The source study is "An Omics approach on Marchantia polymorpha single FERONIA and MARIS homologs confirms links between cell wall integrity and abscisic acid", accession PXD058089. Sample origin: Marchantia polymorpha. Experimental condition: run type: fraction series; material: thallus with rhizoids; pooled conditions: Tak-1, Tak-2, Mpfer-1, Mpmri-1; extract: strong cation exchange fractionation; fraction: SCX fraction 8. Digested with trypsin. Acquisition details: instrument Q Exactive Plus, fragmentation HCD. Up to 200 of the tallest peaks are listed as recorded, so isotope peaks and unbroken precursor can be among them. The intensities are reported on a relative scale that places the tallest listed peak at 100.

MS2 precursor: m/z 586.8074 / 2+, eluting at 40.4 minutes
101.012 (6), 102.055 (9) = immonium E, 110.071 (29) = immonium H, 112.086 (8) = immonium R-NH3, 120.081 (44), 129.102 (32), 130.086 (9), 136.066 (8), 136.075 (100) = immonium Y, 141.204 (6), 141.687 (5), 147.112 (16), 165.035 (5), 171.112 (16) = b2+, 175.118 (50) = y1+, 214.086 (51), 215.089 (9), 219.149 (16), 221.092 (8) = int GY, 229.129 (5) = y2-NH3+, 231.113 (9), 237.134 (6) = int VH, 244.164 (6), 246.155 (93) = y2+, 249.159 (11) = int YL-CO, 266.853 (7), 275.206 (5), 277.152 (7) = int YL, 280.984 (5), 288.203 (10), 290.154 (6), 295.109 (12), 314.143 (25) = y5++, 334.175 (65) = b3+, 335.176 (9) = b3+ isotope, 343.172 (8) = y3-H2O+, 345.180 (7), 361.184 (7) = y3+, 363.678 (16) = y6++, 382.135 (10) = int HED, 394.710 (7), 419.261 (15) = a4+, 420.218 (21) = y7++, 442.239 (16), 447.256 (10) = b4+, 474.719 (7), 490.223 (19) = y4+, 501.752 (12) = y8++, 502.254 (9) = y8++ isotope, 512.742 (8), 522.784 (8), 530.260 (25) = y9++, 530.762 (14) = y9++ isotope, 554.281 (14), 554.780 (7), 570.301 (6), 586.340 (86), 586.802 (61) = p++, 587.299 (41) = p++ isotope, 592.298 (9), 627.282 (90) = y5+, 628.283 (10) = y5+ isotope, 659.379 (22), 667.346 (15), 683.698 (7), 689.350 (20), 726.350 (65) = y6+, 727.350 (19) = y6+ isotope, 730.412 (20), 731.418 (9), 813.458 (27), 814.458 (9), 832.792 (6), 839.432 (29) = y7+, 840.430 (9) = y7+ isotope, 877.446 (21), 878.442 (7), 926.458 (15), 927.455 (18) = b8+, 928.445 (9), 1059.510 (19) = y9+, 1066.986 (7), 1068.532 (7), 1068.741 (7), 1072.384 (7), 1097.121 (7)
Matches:
1. IGYLVHEDAR (prob. 99%)
Precursor mass error: +1.4 ppm
Share of listed intensity explained: 59%
Cleavages seen: 9 of 9
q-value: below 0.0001
Measured neutral mass: 1171.600 Da